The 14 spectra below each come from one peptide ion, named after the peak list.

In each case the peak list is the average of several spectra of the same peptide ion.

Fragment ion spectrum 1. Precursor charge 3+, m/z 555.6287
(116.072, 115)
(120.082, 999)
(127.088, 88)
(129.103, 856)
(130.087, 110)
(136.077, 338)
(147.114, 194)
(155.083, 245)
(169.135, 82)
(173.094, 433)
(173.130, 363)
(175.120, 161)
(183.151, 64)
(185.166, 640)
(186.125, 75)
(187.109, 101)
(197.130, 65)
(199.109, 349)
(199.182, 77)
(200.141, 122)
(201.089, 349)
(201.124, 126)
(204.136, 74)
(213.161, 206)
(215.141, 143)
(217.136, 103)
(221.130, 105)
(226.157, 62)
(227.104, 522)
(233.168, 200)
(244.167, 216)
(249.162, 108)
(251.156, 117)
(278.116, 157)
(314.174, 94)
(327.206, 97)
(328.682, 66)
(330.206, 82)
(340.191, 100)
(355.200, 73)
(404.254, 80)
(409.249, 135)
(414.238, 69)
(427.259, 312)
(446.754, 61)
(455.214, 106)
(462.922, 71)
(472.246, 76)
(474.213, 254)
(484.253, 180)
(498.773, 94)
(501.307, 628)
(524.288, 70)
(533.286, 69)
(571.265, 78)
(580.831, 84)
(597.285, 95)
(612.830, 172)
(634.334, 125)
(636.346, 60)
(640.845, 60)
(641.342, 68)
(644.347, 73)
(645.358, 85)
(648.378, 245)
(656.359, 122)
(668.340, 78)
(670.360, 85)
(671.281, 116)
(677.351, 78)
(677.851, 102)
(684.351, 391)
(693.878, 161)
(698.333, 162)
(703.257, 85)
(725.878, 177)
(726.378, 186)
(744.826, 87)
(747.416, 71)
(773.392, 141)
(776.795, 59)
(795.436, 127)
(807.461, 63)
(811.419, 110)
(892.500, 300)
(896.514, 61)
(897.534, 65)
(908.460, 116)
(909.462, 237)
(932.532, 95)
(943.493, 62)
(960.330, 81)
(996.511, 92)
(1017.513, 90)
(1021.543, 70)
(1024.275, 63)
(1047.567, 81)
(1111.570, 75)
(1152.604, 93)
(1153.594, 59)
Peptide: AELAKMEPFFPSGLK (confidence 0.98)
Formula: C78H121N17O21S
Labelled peaks: [(120.082, "imm(F)"), (129.103, "y1-H2O"), (501.307, "y5"), (173.094, "a2"), (201.089, "b2"), (892.500, "y8"), (648.378, "y6"), (147.114, "y1"), (773.392, "b7"), (251.156, "y5^2"), (130.087, "y1-NH3"), (314.174, "b3"), (1017.513, "b9"), (404.254, "y4"), (355.200, "internal-PSGL"), (644.347, "b6"), (1021.543, "y9"), (641.342, "y11^2 13C"), (446.754, "y8^2"), (640.845, "y11^2")]

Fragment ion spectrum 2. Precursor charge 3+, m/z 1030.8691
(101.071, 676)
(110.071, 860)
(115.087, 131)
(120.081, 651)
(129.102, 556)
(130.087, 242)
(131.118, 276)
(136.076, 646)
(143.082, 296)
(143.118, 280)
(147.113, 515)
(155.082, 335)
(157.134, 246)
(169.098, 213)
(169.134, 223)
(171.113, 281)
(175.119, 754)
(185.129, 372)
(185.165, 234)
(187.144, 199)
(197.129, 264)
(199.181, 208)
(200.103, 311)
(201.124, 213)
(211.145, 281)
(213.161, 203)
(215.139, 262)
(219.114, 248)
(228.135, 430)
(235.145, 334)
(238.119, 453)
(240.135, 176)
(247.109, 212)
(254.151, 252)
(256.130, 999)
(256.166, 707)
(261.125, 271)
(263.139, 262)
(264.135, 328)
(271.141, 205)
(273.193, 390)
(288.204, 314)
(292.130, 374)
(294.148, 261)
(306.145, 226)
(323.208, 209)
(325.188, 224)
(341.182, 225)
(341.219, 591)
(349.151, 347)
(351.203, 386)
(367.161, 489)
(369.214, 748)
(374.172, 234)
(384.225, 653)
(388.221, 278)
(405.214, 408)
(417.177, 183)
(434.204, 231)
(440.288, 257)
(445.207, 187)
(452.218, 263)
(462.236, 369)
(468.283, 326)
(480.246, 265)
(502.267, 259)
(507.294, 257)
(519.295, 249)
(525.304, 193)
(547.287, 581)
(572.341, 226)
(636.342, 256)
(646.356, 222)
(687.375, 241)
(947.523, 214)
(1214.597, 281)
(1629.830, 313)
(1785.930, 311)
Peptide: AALQYVQPGTIVGVGTGSTAAHFIDALGTM[+15.9949]K (confidence 0.90)
Formula: C137H220N36O43S
Labelled peaks: [(256.130, "internal-PGT"), (110.071, "imm(H)"), (369.214, "internal-PGTI"), (256.166, "b3"), (101.071, "imm(Q)"), (384.225, "b4"), (120.081, "imm(F)"), (136.076, "imm(Y)"), (547.287, "b5"), (129.102, "y1-H2O"), (147.113, "y1"), (238.119, "internal-PGT-H2O"), (405.214, "internal-LQY"), (468.283, "internal-PGTIV"), (1629.830, "y17-CH4SO"), (1785.930, "y19-CH4SO"), (143.082, "b2"), (388.221, "y4-CH4SO"), (452.218, "y4"), (294.148, "y2"), (636.342, "y6"), (519.295, "a5"), (130.087, "y1-NH3"), (687.375, "y7-CH4SO"), (434.204, "y4-H2O"), (572.341, "y6-CH4SO"), (325.188, "internal-VQP"), (646.356, "b6"), (947.523, "y9-CH4SO"), (525.304, "internal-PGTIVG"), (115.087, "a2")]

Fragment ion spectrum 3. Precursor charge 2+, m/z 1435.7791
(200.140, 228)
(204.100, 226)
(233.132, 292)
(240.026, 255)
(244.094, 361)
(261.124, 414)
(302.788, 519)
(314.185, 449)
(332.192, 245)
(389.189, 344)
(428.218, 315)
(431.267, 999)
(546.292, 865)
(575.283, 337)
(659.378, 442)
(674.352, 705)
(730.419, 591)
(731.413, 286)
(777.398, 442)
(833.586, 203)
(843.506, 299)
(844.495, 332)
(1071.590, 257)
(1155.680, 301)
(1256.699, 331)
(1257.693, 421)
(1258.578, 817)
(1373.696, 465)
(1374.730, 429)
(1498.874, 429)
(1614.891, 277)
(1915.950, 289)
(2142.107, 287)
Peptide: ALQDFVIDKIDDLKGQDIIALDVQGK (confidence 0.90)
Formula: C128H212N32O42
Labelled peaks: [(431.267, "y4"), (546.292, "y5"), (674.352, "b6"), (730.419, "y7"), (1373.696, "b12"), (314.185, "y3-H2O"), (659.378, "y6"), (1257.693, "y12 13C"), (244.094, "internal-QD"), (575.283, "b5"), (1256.699, "y12"), (428.218, "b4"), (843.506, "y8"), (731.413, "y7 13C"), (1614.891, "b14"), (1071.590, "y10"), (332.192, "y3")]

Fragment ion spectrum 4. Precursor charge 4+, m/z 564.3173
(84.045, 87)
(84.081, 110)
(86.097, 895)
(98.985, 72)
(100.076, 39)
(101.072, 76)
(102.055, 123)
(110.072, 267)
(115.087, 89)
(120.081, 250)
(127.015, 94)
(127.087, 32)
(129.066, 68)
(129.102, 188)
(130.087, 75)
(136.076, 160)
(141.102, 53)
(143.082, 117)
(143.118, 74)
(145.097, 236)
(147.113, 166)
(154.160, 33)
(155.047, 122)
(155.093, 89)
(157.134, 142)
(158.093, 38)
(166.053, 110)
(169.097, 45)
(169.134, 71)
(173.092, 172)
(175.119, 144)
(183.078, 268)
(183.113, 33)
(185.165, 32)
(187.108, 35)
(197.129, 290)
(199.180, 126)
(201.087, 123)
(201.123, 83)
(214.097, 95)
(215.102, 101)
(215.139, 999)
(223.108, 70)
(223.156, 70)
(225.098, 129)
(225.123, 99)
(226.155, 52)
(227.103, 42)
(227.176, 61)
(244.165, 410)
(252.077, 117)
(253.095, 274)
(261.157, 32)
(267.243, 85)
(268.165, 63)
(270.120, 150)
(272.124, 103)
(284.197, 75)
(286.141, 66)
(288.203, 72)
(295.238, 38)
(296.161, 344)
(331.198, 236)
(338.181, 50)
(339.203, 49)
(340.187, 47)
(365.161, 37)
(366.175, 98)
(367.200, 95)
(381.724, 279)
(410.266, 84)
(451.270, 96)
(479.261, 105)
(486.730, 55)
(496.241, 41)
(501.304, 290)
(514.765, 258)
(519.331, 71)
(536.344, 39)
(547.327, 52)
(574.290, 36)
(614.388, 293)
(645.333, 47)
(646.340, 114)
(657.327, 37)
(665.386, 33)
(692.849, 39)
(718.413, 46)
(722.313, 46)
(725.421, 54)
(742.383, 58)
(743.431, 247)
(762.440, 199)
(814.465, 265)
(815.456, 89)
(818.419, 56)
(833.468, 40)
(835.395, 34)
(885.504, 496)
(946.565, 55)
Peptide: AEKLAQGMAVKEIAAELGLSPK (confidence 0.90)
Formula: C99H172N26O31S
Labelled peaks: [(86.097, "imm(L/I)"), (885.504, "y9"), (244.165, "y2"), (614.388, "y6"), (501.304, "y5"), (183.078, "b2-H2O"), (814.465, "y8"), (743.431, "y7"), (331.198, "y3"), (129.102, "y1-H2O"), (173.092, "a2"), (147.113, "y1"), (201.087, "b2"), (102.055, "imm(E)"), (84.081, "imm(K-NH3)"), (272.124, "internal-AAE"), (815.456, "y8 13C"), (84.045, "imm(E-H2O)"), (101.072, "imm(Q)"), (130.087, "y1-NH3"), (284.197, "internal-LGL"), (725.421, "y7-H2O"), (226.155, "y2-H2O")]

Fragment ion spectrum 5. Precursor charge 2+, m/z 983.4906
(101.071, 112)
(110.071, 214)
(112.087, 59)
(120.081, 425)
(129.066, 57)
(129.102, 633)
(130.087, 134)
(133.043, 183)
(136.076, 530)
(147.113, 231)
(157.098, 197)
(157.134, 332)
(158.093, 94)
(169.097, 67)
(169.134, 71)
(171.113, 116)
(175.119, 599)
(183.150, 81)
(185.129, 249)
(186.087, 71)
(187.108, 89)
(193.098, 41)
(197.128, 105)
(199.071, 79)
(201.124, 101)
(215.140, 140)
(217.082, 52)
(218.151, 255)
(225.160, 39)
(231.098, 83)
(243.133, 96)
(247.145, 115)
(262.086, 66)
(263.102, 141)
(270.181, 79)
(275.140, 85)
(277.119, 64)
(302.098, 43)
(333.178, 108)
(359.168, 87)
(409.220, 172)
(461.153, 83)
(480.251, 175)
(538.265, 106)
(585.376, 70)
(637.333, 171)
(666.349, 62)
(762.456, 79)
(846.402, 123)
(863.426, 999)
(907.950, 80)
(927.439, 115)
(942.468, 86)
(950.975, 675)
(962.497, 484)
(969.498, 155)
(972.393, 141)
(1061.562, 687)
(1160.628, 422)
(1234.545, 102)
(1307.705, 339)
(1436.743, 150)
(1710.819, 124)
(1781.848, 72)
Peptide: AIAGGC[+57.0215]EFVVVPEVEFSR (confidence 0.99)
Formula: C88H136N22O27S
Labelled peaks: [(863.426, "y7"), (1061.562, "y9"), (175.119, "y1"), (962.497, "y8"), (120.081, "imm(F)"), (1160.628, "y10"), (1307.705, "y11"), (157.134, "a2"), (185.129, "b2"), (133.043, "imm(C(cam))"), (409.220, "y3"), (637.333, "y5"), (1436.743, "y12"), (1710.819, "y15"), (846.402, "y7-NH3"), (247.145, "internal-FV"), (101.071, "internal-AG-CO"), (538.265, "y4"), (197.128, "internal-VP"), (158.093, "y1-NH3"), (1781.848, "y16"), (169.134, "internal-VP-CO"), (186.087, "internal-AGG"), (277.119, "internal-EF"), (112.087, "imm(R-NH3)"), (129.066, "internal-AG")]

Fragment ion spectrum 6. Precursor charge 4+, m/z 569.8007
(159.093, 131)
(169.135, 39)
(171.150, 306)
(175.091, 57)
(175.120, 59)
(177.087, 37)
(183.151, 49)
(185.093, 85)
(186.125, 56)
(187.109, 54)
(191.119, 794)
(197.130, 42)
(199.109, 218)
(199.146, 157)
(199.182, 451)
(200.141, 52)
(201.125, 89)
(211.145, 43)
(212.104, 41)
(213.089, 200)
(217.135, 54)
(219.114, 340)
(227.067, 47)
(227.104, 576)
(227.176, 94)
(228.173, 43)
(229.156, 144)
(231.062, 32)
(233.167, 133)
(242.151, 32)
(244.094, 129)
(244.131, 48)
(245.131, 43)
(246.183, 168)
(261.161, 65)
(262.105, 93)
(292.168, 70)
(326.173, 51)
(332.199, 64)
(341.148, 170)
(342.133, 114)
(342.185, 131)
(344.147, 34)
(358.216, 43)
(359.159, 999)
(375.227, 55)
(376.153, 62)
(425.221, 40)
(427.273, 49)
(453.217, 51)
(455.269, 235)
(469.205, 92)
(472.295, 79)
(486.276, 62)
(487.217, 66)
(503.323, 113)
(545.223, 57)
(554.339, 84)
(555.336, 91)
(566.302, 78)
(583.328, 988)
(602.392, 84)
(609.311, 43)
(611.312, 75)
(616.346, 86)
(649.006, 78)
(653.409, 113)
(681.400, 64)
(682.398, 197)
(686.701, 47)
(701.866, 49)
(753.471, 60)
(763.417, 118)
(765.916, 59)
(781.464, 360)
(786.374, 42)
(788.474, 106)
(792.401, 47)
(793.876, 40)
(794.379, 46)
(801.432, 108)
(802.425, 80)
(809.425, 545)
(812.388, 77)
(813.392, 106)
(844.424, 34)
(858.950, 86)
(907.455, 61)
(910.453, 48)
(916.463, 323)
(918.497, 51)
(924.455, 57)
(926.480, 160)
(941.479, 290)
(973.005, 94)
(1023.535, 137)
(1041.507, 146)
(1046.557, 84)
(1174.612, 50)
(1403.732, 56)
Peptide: AFLIDDAKDIQEEWVKEVK (confidence 0.99)
Formula: C104H162N24O33
Labelled peaks: [(191.119, "a2"), (219.114, "b2"), (916.463, "y15^2"), (246.183, "y2"), (229.156, "y2-NH3"), (159.093, "imm(W)"), (503.323, "y4"), (801.432, "y13^2"), (788.474, "y6"), (973.005, "y16^2"), (858.950, "y14^2"), (602.392, "y5"), (1046.557, "y8"), (649.006, "y16^3"), (611.312, "y15^3"), (332.199, "b3"), (907.455, "y15-H2O^2"), (765.916, "y12^2"), (375.227, "y3"), (1174.612, "y9"), (701.866, "y11^2"), (427.273, "b4-H2O"), (686.701, "y17^3"), (228.173, "y2-H2O"), (344.147, "internal-IDD")]

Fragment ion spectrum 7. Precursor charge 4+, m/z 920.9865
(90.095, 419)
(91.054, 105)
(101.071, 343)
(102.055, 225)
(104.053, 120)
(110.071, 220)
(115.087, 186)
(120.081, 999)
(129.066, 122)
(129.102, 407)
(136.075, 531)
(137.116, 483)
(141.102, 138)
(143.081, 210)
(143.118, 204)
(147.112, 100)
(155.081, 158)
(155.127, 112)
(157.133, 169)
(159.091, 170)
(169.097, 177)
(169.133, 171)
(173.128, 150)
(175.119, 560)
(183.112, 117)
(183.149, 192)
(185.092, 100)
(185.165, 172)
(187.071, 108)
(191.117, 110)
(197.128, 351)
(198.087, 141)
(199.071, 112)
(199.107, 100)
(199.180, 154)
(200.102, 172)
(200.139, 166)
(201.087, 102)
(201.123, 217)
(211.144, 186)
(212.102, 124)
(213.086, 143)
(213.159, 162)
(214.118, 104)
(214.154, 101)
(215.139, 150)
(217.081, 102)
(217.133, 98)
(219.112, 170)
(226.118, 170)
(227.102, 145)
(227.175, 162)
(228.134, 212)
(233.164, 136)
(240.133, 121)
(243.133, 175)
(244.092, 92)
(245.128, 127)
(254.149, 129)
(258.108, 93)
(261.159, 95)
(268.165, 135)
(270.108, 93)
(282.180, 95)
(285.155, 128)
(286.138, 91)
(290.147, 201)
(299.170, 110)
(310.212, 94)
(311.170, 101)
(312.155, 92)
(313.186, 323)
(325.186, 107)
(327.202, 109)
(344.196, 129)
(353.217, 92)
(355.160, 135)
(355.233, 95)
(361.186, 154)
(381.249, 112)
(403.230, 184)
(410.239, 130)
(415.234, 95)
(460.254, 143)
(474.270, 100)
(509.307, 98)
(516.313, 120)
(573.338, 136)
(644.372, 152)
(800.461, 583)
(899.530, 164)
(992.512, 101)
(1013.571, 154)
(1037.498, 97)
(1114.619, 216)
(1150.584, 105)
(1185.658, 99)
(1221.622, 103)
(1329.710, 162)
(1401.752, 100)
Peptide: AAVAFLGTAIDAGHTN[+0.9840]VLALQSSAAGSATNVGVQILDR (confidence 0.90)
Formula: C159H262N46O54
Labelled peaks: [(120.081, "imm(F)"), (800.461, "y7"), (175.119, "y1"), (101.071, "imm(Q)"), (313.186, "b4"), (110.071, "imm(H)"), (1114.619, "y10"), (143.081, "b2"), (290.147, "y2"), (115.087, "a2"), (403.230, "y3"), (200.102, "internal-AAG"), (899.530, "y8"), (1329.710, "y13"), (1013.571, "y9"), (644.372, "y5"), (460.254, "b5"), (573.338, "b6"), (285.155, "internal-GVQ"), (516.313, "y4"), (214.154, "a3"), (1185.658, "y11"), (355.233, "internal-QIL"), (244.092, "internal-DAG")]

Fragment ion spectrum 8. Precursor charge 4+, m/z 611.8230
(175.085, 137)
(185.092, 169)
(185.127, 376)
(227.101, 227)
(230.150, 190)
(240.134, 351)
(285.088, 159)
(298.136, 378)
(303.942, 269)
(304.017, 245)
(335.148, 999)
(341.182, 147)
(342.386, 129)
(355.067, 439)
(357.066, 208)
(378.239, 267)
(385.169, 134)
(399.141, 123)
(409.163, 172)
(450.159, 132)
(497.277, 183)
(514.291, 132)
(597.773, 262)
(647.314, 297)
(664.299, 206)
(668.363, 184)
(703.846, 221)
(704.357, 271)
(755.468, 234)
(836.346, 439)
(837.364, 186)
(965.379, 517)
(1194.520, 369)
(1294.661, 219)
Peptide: ALVSPEAIGSLIVTKEGDTLDC[+57.0215]R (confidence 0.90)
Formula: C104H178N28O37S
Labelled peaks: [(335.148, "y2"), (965.379, "y8"), (836.346, "y7"), (298.136, "internal-PEA"), (185.127, "b2"), (1194.520, "y10"), (647.314, "y11^2"), (704.357, "y12^2 13C"), (597.773, "y10^2"), (227.101, "internal-PE"), (703.846, "y12^2"), (664.299, "y5"), (230.150, "internal-TK"), (668.363, "b7"), (185.092, "internal-SP"), (385.169, "internal-SPEA"), (450.159, "y3")]

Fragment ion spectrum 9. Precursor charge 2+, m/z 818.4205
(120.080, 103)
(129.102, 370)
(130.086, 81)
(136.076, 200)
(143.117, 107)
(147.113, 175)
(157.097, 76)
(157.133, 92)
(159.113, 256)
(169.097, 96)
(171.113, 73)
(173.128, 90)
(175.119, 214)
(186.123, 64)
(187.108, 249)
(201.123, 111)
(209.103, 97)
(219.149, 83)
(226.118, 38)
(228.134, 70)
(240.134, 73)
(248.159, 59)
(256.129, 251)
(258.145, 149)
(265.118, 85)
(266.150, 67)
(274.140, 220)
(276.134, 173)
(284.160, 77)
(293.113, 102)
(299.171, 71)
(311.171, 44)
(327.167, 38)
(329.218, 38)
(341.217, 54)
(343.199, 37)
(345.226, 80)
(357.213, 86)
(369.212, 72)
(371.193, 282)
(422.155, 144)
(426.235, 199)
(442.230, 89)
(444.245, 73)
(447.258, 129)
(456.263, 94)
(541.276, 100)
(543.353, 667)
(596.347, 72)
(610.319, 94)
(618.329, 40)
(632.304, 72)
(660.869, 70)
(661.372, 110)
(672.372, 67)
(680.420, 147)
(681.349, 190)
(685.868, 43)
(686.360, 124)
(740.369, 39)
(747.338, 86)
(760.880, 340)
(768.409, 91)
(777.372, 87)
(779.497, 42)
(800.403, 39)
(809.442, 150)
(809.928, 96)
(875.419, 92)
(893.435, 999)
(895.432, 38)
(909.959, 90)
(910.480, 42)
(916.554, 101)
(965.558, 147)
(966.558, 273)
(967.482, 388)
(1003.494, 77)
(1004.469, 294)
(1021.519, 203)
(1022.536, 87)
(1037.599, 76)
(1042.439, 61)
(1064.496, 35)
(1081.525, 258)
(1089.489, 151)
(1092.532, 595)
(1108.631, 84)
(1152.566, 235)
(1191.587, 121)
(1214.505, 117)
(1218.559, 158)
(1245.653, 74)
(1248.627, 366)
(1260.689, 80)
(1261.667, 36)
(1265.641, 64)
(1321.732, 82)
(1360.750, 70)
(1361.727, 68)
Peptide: AIN[+0.9840]ALANPTTN[+0.9840]SYKR (confidence 0.85)
Formula: C70H114N20O25
Labelled peaks: [(967.482, "y8"), (1248.627, "y11-NH3"), (371.193, "b4"), (1081.525, "y9"), (1152.566, "y10"), (175.119, "y1"), (136.076, "imm(Y)"), (157.133, "a2"), (1265.641, "y11"), (343.199, "a4"), (1064.496, "y9-NH3")]

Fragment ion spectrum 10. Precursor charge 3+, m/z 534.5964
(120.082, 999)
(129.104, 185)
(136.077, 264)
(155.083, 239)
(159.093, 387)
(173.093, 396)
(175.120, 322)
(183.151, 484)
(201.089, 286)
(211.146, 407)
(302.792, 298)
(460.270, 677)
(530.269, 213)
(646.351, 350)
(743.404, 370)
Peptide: AEPLFGDEPWWVR (confidence 0.90)
Formula: C77H104N18O20
Labelled peaks: [(120.082, "imm(F)"), (460.270, "y3"), (183.151, "internal-PL-CO"), (211.146, "internal-PL"), (173.093, "a2"), (159.093, "imm(W)"), (743.404, "y5"), (646.351, "y4"), (175.120, "y1"), (201.089, "b2"), (530.269, "internal-PLFGD")]

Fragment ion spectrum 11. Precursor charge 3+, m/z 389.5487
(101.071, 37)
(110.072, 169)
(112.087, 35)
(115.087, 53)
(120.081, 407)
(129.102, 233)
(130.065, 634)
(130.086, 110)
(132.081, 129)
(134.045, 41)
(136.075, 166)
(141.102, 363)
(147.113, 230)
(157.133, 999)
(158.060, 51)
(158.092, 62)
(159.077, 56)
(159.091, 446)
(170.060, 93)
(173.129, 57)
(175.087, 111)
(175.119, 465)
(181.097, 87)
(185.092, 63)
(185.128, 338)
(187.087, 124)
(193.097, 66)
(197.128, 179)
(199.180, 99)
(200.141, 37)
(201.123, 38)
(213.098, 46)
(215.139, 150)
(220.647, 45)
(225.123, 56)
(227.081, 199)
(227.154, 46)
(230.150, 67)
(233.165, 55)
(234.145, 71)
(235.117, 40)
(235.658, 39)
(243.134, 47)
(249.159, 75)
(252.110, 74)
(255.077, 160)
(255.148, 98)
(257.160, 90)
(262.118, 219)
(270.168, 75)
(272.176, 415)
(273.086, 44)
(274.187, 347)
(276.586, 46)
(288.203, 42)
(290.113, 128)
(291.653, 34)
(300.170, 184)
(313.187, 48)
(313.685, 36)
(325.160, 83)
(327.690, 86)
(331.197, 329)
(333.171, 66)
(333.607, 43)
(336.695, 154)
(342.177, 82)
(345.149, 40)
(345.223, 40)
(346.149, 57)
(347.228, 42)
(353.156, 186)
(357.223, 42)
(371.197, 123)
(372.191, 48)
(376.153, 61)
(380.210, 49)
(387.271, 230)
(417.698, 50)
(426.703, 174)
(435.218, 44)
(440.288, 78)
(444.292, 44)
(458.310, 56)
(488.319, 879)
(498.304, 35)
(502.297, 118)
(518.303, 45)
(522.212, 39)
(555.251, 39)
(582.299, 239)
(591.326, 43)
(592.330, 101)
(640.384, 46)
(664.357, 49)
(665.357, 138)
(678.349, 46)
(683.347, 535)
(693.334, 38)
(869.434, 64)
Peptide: ALLWTGGHPSK (confidence 0.99)
Formula: C54H83N15O14
Labelled peaks: [(157.133, "a2"), (683.347, "y7"), (159.091, "imm(W)"), (185.128, "b2"), (331.197, "y3"), (582.299, "y6"), (129.102, "y1-H2O"), (147.113, "y1"), (353.156, "internal-TGGH"), (426.703, "y8-NH3^2"), (110.072, "imm(H)"), (130.086, "y1-NH3"), (342.177, "y7^2"), (252.110, "internal-GGH"), (234.145, "y2"), (333.171, "y7-H2O^2"), (869.434, "y8"), (313.187, "y3-H2O"), (435.218, "y8^2"), (291.653, "y6^2")]

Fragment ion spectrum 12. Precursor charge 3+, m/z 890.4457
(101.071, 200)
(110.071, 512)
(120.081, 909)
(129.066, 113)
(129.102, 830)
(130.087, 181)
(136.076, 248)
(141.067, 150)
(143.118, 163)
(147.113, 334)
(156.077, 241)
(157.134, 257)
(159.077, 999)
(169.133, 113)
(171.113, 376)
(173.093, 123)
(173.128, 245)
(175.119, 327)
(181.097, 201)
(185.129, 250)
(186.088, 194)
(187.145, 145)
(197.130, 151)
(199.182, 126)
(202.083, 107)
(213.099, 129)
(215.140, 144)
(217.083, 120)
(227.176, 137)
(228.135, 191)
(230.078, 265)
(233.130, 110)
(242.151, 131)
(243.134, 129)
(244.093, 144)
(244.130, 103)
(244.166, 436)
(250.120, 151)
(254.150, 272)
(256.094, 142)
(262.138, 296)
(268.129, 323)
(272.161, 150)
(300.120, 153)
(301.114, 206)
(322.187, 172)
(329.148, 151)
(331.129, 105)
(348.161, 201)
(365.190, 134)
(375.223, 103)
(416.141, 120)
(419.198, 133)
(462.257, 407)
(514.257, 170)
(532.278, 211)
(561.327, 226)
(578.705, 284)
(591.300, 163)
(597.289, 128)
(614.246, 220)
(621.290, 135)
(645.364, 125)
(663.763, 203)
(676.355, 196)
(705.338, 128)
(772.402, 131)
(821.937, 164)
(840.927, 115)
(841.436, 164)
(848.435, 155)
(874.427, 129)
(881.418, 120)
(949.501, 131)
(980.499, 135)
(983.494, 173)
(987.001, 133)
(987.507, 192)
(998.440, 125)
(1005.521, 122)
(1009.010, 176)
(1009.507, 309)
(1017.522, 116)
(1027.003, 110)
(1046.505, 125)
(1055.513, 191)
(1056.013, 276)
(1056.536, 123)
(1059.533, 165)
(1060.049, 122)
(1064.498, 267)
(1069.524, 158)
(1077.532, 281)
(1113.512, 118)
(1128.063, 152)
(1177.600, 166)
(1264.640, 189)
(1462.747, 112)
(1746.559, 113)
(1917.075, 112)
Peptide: ALSLM[+15.9949]LGEAGFTPTSIDTTADVSLDK (confidence 0.99)
Formula: C115H189N27O43S
Labelled peaks: [(120.081, "imm(F)"), (129.102, "y1-H2O"), (244.166, "a3"), (462.257, "y4"), (147.113, "y1"), (262.138, "y2"), (254.150, "b3-H2O"), (1064.498, "y10"), (157.134, "a2"), (185.129, "b2"), (561.327, "y5"), (532.278, "b5"), (348.161, "internal-SLM[+15.9949]"), (676.355, "y6"), (1264.640, "y12"), (130.087, "y1-NH3"), (514.257, "b5-H2O"), (1177.600, "y11"), (1069.524, "y21^2"), (848.435, "y8"), (272.161, "b3"), (365.190, "y7-H2O^2"), (949.501, "y9"), (1046.505, "y10-H2O"), (645.364, "b6"), (1462.747, "y14"), (244.130, "y2-H2O"), (375.223, "y3")]

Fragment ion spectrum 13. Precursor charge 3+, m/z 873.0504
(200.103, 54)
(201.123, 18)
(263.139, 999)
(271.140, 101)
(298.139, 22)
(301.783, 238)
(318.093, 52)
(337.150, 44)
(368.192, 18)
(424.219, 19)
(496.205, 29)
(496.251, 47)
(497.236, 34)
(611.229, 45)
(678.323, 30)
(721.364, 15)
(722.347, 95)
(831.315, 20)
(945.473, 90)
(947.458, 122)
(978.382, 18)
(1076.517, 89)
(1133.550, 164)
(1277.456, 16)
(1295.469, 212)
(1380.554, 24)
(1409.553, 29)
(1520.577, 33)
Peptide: AAQPEPQPQPPEGDDYGFSDDIPF (confidence 0.90)
Formula: C117H161N27O42
Labelled peaks: [(263.139, "y2"), (947.458, "b9"), (271.140, "b3"), (722.347, "b7"), (200.103, "internal-AQ"), (318.093, "internal-SDD"), (611.229, "internal-PPEGDD"), (497.236, "b5"), (496.205, "internal-PPEGD"), (368.192, "b4")]

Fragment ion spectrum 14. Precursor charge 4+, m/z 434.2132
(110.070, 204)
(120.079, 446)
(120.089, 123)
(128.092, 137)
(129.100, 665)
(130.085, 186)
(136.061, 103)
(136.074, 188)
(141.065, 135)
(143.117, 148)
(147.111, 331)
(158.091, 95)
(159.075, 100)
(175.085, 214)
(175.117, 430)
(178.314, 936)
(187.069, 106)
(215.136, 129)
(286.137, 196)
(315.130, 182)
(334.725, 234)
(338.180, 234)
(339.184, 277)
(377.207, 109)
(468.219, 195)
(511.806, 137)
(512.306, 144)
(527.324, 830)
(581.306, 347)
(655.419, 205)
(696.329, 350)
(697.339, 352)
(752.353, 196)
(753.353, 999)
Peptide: ADGAM[+15.9949]DAGNM[+15.9949]LKPALAR (confidence 0.90)
Formula: C70H120N22O25S2
Labelled peaks: [(527.324, "y5"), (175.117, "y1"), (655.419, "y6"), (315.130, "b4"), (187.069, "b2"), (159.075, "a2"), (158.091, "y1-NH3")]

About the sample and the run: Origin (species): Escherichia coli. MS/MS fragmentation: HCD.